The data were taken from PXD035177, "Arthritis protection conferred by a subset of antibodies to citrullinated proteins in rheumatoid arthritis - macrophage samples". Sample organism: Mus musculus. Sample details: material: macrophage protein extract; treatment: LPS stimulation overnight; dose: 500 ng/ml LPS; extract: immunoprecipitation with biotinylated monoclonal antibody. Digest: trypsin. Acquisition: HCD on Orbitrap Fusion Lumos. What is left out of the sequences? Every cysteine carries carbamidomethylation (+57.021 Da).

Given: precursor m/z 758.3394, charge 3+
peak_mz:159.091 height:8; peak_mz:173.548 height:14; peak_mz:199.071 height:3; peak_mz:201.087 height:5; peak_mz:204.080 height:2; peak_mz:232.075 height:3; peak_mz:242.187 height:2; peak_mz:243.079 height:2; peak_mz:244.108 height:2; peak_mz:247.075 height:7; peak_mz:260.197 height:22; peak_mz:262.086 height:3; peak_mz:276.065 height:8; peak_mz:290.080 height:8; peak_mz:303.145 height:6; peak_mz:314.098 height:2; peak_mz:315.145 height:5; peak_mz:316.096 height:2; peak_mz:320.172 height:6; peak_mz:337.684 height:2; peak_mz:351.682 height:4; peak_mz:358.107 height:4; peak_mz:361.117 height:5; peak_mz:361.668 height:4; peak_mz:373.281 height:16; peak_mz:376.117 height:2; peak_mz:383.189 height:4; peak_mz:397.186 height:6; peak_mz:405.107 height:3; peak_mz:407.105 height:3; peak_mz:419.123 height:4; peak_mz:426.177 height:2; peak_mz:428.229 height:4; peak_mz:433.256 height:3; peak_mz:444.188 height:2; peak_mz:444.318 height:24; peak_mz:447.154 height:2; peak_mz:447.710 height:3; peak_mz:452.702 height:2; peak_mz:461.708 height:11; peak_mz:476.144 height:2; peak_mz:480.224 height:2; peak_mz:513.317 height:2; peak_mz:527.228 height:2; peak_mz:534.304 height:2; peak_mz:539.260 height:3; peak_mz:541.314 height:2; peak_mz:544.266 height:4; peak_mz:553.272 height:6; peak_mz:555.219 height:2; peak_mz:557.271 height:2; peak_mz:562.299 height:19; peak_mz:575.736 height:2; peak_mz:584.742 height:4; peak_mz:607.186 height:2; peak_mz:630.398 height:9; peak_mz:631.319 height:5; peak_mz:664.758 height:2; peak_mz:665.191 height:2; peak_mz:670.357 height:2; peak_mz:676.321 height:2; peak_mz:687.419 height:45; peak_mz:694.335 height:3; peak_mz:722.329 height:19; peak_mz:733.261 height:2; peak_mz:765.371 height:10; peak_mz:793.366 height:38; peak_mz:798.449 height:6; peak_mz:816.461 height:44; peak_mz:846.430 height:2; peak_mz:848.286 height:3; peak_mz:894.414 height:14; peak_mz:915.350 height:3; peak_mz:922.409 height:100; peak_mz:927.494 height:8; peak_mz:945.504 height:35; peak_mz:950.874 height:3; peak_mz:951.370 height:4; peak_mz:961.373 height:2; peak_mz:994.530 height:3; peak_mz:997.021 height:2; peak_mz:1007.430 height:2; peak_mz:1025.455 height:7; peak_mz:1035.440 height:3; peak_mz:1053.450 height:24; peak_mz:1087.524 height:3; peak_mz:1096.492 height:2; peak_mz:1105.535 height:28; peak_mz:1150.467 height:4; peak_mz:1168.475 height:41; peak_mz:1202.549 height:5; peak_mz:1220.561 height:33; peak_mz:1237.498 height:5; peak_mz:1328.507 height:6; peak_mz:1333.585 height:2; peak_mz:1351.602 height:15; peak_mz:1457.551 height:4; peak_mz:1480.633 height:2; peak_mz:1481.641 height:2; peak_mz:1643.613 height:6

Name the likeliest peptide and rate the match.
#1 YRLECAEMDCEEGWALLK (almost certain)

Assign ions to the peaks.
159.091 imm. W; 201.087 int. AE; 204.080 int. CA-CO; 232.075 int. CA; 242.187 y2-H2O; 244.108 int. GW; 247.075 int. MD; 260.197 y2; 262.086 int. EC-CO; 276.065 int. DC; 290.080 int. EC; 303.145 b2-NH3; 315.145 int. GWA; 320.172 b2; 358.107 int. EMD-H2O; 361.117 int. ECA; 361.668 b5²⁺; 373.281 y3; 376.117 int. EMD; 397.186 b6²⁺; 405.107 int. DCE; 407.105 int. MDC; 419.123 int. CEE; 428.229 int. GWAL; 433.256 b3; 444.188 int. EGWA; 444.318 y4; 447.154 int. AEMD; 452.702 b7-H2O²⁺; 461.708 b7²⁺; 476.144 int. CEEG; 527.228 b8²⁺; 534.304 a4; 544.266 y9-H2O²⁺; 553.272 y9²⁺; 562.299 b4; 575.736 b9-H2O²⁺; 584.742 b9²⁺; 630.398 y5; 664.758 b10²⁺; 687.419 y6; 694.335 a5; 722.329 b5; 765.371 a6; 793.366 b6; 798.449 y7-H2O; 816.461 y7; 894.414 a7; 915.350 b14²⁺; 922.409 b7; 927.494 y8-H2O; 945.504 y8; 950.874 b15²⁺; 951.370 b15²⁺ M+1; 1025.455 a8; 1035.440 b8-H2O; 1053.450 b8; 1087.524 y9-H2O; 1105.535 y9; 1150.467 b9-H2O; 1168.475 b9; 1202.549 y10-H2O; 1220.561 y10; 1328.507 b10; 1333.585 y11-H2O; 1351.602 y11; 1457.551 b11; 1480.633 y12; 1481.641 y12 M+1; 1643.613 b13

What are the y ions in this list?
y2, y3, y4, y5, y6, y7, y8, y9, y10, y11 and y12.

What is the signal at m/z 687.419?
The identity of the m/z 687.419 peak is y6: the last 6 residues (GWALLK), charge 1+.